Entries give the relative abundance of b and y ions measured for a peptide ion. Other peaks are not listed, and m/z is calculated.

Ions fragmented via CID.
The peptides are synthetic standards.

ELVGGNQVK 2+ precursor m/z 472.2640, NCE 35
[147.113]=14 [y1], [243.134]=18 [b2], [244.645]=2 [y4^2+], [246.181]=9 [y2], [342.202]=14 [b3], [351.201]=62 [y7^2+], [374.240]=8 [y3], [399.224]=8 [b4],
[407.743]=1 [y8^2+], [456.245]=4 [b5], [488.283]=9 [y4], [545.304]=21 [y5], [602.326]=100 [y6], [701.394]=35 [y7], [797.415]=4 [b8]

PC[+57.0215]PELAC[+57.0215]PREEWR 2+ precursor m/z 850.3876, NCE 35
[258.091]=10 [b2], [361.198]=100 [y2], [484.186]=8 [b4], [490.241]=14 [y3], [516.738]=2 [y7^2+], [541.250]=1 [b9^2+], [552.256]=2 [y8^2+], [597.270]=4 [b5],
[605.771]=3 [b10^2+], [608.798]=27 [y9^2+], [619.283]=12 [y4], [668.307]=6 [b6], [670.292]=3 [b11^2+], [673.320]=2 [y10^2+], [721.846]=68 [y11^2+], [763.332]=4 [b12^2+],
[775.385]=7 [y5], [801.861]=14 [y12^2+], [828.338]=16 [b7], [872.437]=8 [y6], [925.391]=1 [b8], [1032.468]=5 [y7], [1081.492]=8 [b9], [1103.505]=4 [y8],
[1210.534]=19 [b10], [1216.589]=8 [y9], [1339.577]=91 [b11], [1442.685]=5 [y11], [1525.656]=12 [b12]

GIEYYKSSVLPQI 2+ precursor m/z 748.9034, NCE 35
[300.155]=1 [b3], [357.213]=55 [y3], [463.219]=2 [b4], [470.297]=25 [y4], [599.329]=1 [y10^2+], [619.327]=1 [b11^2+], [626.282]=8 [b5], [656.398]=1 [y6],
[663.851]=3 [y11^2+], [683.356]=7 [b12^2+], [720.393]=3 [y12^2+], [841.409]=4 [b7], [871.525]=9 [y8], [928.441]=2 [b8], [1027.510]=27 [b9], [1034.588]=6 [y9],
[1140.594]=100 [b10], [1197.651]=4 [y10], [1237.646]=2 [b11]

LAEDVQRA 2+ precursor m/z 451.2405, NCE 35
[185.128]=43 [b2], [246.156]=21 [y2], [314.171]=12 [b3], [359.180]=16 [y6^2+], [374.215]=39 [y3], [394.698]=5 [y7^2+], [406.717]=44 [b7^2+], [429.198]=15 [b4],
[473.283]=18 [y4], [528.266]=16 [b5], [588.310]=38 [y5], [656.325]=7 [b6], [717.353]=100 [y6], [788.390]=14 [y7]